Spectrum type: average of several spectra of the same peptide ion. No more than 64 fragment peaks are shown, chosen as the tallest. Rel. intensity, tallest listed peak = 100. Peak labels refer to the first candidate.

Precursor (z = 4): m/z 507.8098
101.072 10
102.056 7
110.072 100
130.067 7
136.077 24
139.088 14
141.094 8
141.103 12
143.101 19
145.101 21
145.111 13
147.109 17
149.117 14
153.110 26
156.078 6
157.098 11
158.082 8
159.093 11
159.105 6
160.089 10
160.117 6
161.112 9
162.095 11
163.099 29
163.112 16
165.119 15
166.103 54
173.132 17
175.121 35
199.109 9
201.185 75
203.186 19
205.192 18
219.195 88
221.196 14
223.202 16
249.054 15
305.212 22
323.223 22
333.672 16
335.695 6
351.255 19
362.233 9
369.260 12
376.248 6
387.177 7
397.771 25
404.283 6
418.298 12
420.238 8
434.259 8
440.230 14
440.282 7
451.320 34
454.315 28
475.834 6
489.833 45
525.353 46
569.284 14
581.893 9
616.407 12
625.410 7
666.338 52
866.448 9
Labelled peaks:
y1: 175.12
y3: 440.23
y4: 569.28
y5: 666.34
y5²⁺: 333.67
y7: 866.45
b1²⁺: 369.26
b2²⁺: 397.77
b3²⁺: 454.32
b4²⁺: 489.83
b5²⁺: 525.35
b6²⁺: 581.89
b7²⁺: 625.41
b7-H2O²⁺: 616.41
imm(Q): 101.07
imm(E): 102.06
imm(H): 110.07
whole tag: 305.21
Peptide: [iTRAQ8plex]-K[iTRAQ8plex]GLAALSLPEHQR (99%)
Mods: an iTRAQ 8-plex tag on the N-terminus and an iTRAQ 8-plex tag on K1
Share of listed intensity explained: 37%
Bond coverage: 11 of 12
Protein: Zinc chaperone YeiR (yeiR, P33030)
Location: 215-227
Stretches of unproven order: H11-Q12

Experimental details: The sample material stems from Escherichia coli. Tandem mass spectra were obtained by HCD.